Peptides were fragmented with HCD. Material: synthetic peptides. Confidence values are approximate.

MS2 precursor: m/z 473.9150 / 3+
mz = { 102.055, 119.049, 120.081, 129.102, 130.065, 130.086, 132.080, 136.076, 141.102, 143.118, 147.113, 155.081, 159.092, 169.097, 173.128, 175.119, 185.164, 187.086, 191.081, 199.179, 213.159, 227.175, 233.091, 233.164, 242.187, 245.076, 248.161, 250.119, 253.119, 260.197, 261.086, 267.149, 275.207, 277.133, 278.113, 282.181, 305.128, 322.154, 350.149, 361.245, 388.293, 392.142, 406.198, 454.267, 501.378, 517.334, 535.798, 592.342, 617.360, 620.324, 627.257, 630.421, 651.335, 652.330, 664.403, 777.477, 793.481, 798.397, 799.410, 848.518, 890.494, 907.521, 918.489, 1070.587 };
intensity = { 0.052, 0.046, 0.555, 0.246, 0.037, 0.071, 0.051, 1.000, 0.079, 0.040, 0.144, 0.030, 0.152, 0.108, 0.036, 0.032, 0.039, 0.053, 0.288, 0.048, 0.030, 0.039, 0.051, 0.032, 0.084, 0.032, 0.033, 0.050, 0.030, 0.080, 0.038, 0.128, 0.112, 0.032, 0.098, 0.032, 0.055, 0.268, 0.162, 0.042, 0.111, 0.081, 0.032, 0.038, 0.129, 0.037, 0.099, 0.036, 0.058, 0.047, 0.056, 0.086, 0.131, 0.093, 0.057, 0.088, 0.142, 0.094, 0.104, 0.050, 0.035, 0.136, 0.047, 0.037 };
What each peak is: 136.076 -> Imm-Y, 322.154 -> a(2), 129.102 -> y(1)-H2O, 350.149 -> b(2), 159.092 -> Imm-W, 147.113 -> y(1), 793.481 -> y(6), 907.521 -> y(7), 501.378 -> y(4), 275.207 -> y(2), 388.293 -> y(3), 535.798 -> y(8) 2+, 278.113 -> internal YN, 630.421 -> y(5), 242.187 -> internal LK, 130.086 -> y(1)-NH3, 627.257 -> b(4), 102.055 -> Imm-E, 250.119 -> internal YN-CO, 199.179 -> internal IL-CO, 620.324 -> y(9)-NH3 2+, 227.175 -> internal IL, 454.267 -> y(7) 2+, 1070.587 -> y(8), 890.494 -> y(7)-NH3, 406.198 -> internal YEI
Potential peptides:
1. YWYNYEILKK - 0.99
Monoisotopic mass: 1418.7234 Da
Share of listed intensity explained: 55%
Bond coverage: 8 of 9
Measured neutral mass: 1418.723 Da
Order taken from the database: Y1-W2